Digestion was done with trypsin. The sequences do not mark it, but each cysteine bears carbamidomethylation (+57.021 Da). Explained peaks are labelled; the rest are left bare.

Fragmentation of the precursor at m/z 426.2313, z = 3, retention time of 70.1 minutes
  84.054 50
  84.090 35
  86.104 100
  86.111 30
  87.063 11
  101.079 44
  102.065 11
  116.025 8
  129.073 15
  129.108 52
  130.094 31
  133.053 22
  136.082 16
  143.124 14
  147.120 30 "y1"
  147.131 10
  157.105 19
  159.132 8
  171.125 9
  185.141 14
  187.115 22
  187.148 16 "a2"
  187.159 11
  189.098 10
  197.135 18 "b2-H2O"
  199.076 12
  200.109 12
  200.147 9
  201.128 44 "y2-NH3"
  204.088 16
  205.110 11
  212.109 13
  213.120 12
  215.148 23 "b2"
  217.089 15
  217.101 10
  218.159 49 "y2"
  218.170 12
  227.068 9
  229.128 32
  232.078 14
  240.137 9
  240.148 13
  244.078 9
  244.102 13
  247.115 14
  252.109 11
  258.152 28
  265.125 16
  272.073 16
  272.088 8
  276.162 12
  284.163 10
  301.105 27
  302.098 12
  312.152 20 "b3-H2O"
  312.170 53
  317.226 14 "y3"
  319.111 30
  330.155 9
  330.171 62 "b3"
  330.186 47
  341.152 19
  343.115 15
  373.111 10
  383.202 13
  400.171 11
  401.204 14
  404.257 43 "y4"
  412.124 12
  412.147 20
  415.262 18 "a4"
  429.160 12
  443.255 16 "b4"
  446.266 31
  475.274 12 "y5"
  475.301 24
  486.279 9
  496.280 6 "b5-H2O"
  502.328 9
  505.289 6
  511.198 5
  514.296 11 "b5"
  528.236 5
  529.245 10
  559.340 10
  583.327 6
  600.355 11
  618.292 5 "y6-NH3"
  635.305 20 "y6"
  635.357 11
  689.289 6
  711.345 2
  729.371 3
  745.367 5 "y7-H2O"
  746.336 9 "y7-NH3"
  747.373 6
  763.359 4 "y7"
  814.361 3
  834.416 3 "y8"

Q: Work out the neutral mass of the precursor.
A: Computed: 1275.672 Da. Method: (m/z − 1.00728) × 3.

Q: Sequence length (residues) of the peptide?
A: Length: 12 residues.

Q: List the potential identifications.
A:
#1 ITDLAQCASVAK [0.99]

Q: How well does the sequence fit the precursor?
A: Calculated m/z: 426.2237; error: +17.8 ppm.

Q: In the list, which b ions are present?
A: b2, b3, b4 and b5.